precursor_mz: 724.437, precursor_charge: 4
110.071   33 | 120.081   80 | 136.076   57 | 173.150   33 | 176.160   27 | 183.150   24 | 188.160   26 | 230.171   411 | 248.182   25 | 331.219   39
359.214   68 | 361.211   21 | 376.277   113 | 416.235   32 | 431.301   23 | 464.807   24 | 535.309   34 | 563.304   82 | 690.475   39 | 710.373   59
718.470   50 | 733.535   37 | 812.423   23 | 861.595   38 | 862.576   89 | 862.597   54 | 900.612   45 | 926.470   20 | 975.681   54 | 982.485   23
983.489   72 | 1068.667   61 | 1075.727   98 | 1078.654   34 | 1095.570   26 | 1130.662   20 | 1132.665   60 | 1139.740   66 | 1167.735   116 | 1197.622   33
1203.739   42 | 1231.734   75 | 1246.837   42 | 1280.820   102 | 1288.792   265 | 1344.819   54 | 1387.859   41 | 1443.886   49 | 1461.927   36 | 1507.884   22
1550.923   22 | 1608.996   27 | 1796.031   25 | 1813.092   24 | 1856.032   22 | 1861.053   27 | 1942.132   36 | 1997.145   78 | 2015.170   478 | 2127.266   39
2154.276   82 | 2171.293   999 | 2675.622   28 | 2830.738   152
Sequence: [TMT6plex]-MK[TMT6plex]PLM[Oxidation]GVIYVPLTDK[TMT6plex]EK[TMT6plex], probability 98%
Modified residues: a TMT 6/10/11-plex tag on the N-terminus, a TMT 6/10/11-plex tag on K2, oxidation on M5, a TMT 6/10/11-plex tag on K15 and a TMT 6/10/11-plex tag on K17; Calculated mass: 2893.7196 Da; Share of listed intensity explained: 44%; Backbone bonds with an ion: 11 of 16; Protein: Protein-L-isoaspartate(D-aspartate) O-methyltransferase (PCMT1, P22061); Location: 205-221; Organism: Homo sapiens; Observed mass: 2893.719 Da; Order not fixed by the main ion series: P3-L4, M5-G6, P11-L12, T13-D14, K15-E16
Peak annotations:
110.071   33 (none) | 120.081   80 (none) | 136.076   57 (Y immonium) | 173.150   33 (none) | 176.160   27 (none) | 183.150   24 (none) | 188.160   26 (none) | 230.171   411 (whole tag) | 248.182   25 (none) | 331.219   39 (none)
359.214   68 (none) | 361.211   21 (b1) | 376.277   113 (y1) | 416.235   32 (none) | 431.301   23 (none) | 464.807   24 (b4^2) | 535.309   34 (none) | 563.304   82 (none) | 690.475   39 (a2) | 710.373   59 (none)
718.470   50 (b2) | 733.535   37 (none) | 812.423   23 (none) | 861.595   38 (none) | 862.576   89 (y3) | 862.597   54 (none) | 900.612   45 (none) | 926.470   20 (none) | 975.681   54 (none) | 982.485   23 (none)
983.489   72 (none) | 1068.667   61 (b6-CH4SO) | 1075.727   98 (none) | 1078.654   34 (y5) | 1095.570   26 (none) | 1130.662   20 (none) | 1132.665   60 (b6) | 1139.740   66 (none) | 1167.735   116 (b7-CH4SO) | 1197.622   33 (none)
1203.739   42 (a7) | 1231.734   75 (b7) | 1246.837   42 (none) | 1280.820   102 (b8-CH4SO) | 1288.792   265 (y7) | 1344.819   54 (b8) | 1387.859   41 (y8) | 1443.886   49 (b9-CH4SO) | 1461.927   36 (none) | 1507.884   22 (b9)
1550.923   22 (y9) | 1608.996   27 (none) | 1796.031   25 (none) | 1813.092   24 (none) | 1856.032   22 (none) | 1861.053   27 (none) | 1942.132   36 (none) | 1997.145   78 (none) | 2015.170   478 (b14-H2O) | 2127.266   39 (none)
2154.276   82 (none) | 2171.293   999 (none) | 2675.622   28 (none) | 2830.738   152 (none)

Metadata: Species sampled: Homo sapiens. Experimental condition: strain: iPSC line with NKX2-1 GFP and SFTPC tdTomato reporters; material: iPSC-derived alveolar epithelial type 2 cells; genotype: doxycycline-inducible KRAS G12D in AAVS1; extract: whole proteome; tmt mix: doxycycline vs vehicle. Enzyme used for proteolysis: trypsin. The spectra were recorded on Q Exactive HF-X. The software merged each recognised isotope cluster into one peak at charge 1.